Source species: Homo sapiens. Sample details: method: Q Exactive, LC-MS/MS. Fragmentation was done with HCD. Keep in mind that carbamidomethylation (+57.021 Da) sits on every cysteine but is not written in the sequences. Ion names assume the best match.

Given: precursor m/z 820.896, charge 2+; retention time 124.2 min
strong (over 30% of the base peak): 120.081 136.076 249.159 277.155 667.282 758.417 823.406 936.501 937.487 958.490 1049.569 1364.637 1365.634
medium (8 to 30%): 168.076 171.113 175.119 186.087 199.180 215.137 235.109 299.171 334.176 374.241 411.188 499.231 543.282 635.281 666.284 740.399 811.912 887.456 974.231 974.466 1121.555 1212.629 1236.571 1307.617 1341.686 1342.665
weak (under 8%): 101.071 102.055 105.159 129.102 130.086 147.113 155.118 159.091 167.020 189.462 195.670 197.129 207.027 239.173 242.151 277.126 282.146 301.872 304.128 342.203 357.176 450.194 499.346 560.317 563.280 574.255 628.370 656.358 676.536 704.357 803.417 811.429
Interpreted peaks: 102.055 (imm. E), 129.102 (y1-H2O), 130.086 (y1-NH3), 136.076 (imm. Y), 147.113 (y1), 159.091 (imm. W), 171.113 (internal LG), 235.109 (internal YA), 242.151 (internal LGA), 249.159 (a2), 277.155 (b2), 334.176 (b3), 357.176 (internal LGAD), 374.241 (y3), 543.282 (y4-NH3), 560.317 (y4), 740.399 (y6-H2O), 758.417 (y6), 887.456 (y7), 958.490 (y8), 1121.555 (y9), 1236.571 (y10), 1307.617 (y11), 1364.637 (y12), 1365.634 (y12 isotope)
Top hit: YLGADYAEPTWNLK
Certainty: fairly confident
Also possible: none found
PTMs: none; Calculated mass: 1639.7882 Da; Share of listed intensity explained: 47%; Stretches of unproven order: Y1-L2, P9-T10, N12-L13